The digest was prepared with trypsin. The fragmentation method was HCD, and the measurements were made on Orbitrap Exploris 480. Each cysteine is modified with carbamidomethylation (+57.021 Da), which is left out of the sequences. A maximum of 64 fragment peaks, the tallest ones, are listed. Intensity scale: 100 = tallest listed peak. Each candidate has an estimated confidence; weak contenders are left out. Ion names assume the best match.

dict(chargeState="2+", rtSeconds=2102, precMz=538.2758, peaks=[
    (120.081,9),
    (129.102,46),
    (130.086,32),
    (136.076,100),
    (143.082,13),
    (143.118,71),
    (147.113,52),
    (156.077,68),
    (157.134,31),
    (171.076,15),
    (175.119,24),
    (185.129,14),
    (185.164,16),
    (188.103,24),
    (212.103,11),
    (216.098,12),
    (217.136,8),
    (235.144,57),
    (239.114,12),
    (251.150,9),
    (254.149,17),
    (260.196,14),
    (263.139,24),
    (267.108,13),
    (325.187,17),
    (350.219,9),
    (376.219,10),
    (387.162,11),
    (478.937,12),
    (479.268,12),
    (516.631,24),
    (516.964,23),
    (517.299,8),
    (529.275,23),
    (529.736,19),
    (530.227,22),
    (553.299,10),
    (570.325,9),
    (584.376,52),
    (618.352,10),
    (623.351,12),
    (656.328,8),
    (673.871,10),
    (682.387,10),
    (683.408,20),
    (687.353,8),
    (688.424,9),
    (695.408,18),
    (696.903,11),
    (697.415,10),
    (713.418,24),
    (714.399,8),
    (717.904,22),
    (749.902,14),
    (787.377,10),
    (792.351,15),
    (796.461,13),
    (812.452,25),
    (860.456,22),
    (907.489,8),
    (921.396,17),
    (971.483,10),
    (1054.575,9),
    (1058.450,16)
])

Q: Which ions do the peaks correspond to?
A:
y1+	147.113
y2+	260.196
y5+	584.376
y6+	713.418
y7+	860.456
b2+	216.098
y1-H2O+	129.102
y1-NH3+	130.086
y6-H2O+	695.408
y7-CH4SO+	796.461
a2+	188.103
precursor-H2O++	529.275
int. PNL	325.187

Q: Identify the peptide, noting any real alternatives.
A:
1. NTM(ox)EPNLLK	99%